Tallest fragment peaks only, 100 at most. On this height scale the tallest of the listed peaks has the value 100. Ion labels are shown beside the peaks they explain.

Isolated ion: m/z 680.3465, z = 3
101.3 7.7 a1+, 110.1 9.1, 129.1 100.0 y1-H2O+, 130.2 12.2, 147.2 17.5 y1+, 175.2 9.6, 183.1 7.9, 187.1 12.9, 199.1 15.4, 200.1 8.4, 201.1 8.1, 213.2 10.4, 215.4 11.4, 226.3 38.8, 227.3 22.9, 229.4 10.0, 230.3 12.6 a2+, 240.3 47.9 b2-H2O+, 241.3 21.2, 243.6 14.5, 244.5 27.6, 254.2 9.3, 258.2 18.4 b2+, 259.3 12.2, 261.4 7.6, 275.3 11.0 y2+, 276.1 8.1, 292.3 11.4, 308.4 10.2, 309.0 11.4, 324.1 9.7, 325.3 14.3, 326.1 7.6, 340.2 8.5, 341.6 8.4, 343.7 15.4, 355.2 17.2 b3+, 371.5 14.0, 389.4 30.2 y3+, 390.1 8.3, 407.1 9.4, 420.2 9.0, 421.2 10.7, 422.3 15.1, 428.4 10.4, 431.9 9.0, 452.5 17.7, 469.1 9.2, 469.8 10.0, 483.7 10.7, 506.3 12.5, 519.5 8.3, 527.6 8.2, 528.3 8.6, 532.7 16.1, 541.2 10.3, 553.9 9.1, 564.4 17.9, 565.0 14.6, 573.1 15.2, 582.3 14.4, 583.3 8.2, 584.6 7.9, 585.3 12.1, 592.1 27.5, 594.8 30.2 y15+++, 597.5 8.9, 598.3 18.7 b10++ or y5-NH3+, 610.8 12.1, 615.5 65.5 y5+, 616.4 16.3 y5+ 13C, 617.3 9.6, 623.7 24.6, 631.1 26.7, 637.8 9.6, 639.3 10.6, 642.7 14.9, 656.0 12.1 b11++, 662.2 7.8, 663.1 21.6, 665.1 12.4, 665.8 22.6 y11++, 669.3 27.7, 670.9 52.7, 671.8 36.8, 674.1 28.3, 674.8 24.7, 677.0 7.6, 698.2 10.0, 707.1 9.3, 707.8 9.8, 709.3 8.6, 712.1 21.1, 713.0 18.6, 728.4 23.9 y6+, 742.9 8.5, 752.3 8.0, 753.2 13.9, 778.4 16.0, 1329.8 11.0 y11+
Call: KEPKPEPMEEDLPENKK at M+1, probability 90%
Modified residues: none; Chemical formula: C88H144N22O31S; Matched intensity: 29%; Order not fixed by the main ion series: K1-E2, K4-E6, P7-D11, P13-E14

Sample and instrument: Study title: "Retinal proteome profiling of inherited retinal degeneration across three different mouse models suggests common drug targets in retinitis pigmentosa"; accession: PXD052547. The sample originates from Mus musculus. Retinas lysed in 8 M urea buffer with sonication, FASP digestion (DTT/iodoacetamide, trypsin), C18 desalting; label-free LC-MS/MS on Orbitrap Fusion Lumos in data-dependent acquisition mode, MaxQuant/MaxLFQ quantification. Sample details: material: retina; genotype: RhoP23H/WT heterozygous; health: retinitis pigmentosa model (autosomal dominant). Cleavage enzyme: trypsin. Data were collected with HCD fragmentation on Orbitrap Fusion Lumos. MS2 resolution: low (0.5 m/z tolerance).